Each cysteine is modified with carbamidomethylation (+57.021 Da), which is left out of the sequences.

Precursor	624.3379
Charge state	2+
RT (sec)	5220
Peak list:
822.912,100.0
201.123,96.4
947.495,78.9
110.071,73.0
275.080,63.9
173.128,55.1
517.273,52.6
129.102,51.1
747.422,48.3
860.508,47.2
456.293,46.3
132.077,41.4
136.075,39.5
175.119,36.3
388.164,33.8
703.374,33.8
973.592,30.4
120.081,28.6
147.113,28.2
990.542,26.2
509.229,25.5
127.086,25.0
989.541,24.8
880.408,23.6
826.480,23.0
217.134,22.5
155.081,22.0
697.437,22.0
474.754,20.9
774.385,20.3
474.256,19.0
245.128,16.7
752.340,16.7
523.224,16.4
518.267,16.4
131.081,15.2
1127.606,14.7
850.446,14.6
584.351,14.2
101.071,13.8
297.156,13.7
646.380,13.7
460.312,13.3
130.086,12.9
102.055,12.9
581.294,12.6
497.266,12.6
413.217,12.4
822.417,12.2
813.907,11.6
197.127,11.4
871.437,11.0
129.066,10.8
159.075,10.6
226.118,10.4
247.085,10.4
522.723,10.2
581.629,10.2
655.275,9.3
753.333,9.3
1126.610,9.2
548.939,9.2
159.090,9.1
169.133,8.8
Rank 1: NCLLTADLTVK, 99%
Mods: only the fixed ones
Chemical formula: C53H94N14O18S
Monoisotopic mass: 1246.6591 Da
Precursor mass error: +1.7 ppm
Intensity explained: 21%
Residues the ladder does not order: N1-C2, A6-D7, L8-V10
Peak labels: 275.080 -> b2, 129.102 -> y1-H2O, 747.422 -> y7, 860.508 -> y8, 388.164 -> b3, 973.592 -> y9, 147.113 -> y1, 646.380 -> y6, 460.312 -> y4, 130.086 -> y1-NH3, 247.085 -> a2
Likely co-fragmented peptide: AGPPGFSEHYELQPLAR, charge 3, m/z 623.65; its peaks: 129.066 -> b2, 175.119 -> y1, 226.118 -> b3, 456.293 -> y4, 584.351 -> y5, 697.437 -> y6, 826.480 -> y7, 989.541 -> y8, 1126.610 -> y9

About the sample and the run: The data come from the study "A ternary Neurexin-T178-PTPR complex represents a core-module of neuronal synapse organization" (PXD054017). Organisms in this study: Mus musculus and Rattus norvegicus. Sample details: material: brain membrane fraction; treatment: none (input membranes); method: Q Exactive HF-X, HCD top25. Cleavage enzyme: trypsin. The method of fragmentation was HCD.